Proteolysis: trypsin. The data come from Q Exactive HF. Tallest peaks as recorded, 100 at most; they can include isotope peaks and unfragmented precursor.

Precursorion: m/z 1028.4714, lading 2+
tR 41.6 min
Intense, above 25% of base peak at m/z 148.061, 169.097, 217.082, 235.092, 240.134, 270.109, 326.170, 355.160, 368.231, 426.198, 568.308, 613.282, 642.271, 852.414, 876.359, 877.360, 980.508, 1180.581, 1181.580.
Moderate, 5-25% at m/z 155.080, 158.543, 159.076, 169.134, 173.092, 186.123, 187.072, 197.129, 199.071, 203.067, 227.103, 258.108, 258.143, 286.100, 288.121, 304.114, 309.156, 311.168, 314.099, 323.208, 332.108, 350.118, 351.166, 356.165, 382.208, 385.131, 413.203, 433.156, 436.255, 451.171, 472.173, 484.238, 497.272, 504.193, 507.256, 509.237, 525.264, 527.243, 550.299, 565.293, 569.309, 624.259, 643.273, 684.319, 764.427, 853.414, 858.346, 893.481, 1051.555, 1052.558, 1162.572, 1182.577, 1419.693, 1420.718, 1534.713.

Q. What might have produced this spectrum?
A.
1) AEKPAAPVESAEPAADATDSE (99%)

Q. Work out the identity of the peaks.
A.
m/z 355.160: internal PAAD
m/z 240.134: internal PAA
m/z 1180.581: b12
m/z 568.308: b6
m/z 876.359: y9
m/z 235.092: y2
m/z 217.082: y2-H2O
m/z 1181.580: b12 M+1
m/z 368.231: internal KPAA
m/z 613.282: internal PVESAE
m/z 326.170: internal PVE
m/z 148.061: y1
m/z 426.198: internal PAADA
m/z 980.508: b10
m/z 877.360: y9 M+1
m/z 270.109: internal ESA-H2O
m/z 497.272: b5
m/z 258.108: internal AAD
m/z 569.309: b6 M+1
m/z 304.114: internal TDS
m/z 436.255: internal PAAPV
m/z 332.108: y3-H2O
m/z 311.168: b3-H2O
m/z 288.121: internal ESA
m/z 858.346: y9-H2O
m/z 356.165: internal PAAD M+1
m/z 1419.693: b15
m/z 550.299: b6-H2O
m/z 350.118: y3
m/z 173.092: a2
m/z 413.203: internal PVES
m/z 764.427: b8
m/z 1182.577: b12 M+2
m/z 1162.572: b12-H2O
m/z 504.193: y5-H2O
m/z 893.481: b9
m/z 527.243: internal PAADAT
m/z 1534.713: b16
m/z 433.156: y4-H2O
m/z 1051.555: b11
m/z 451.171: y4
m/z 1052.558: b11 M+1
m/z 484.238: internal PVESA

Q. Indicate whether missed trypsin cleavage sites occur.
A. The peptide contains none.

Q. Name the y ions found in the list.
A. y1, y2, y3, y4 and y9.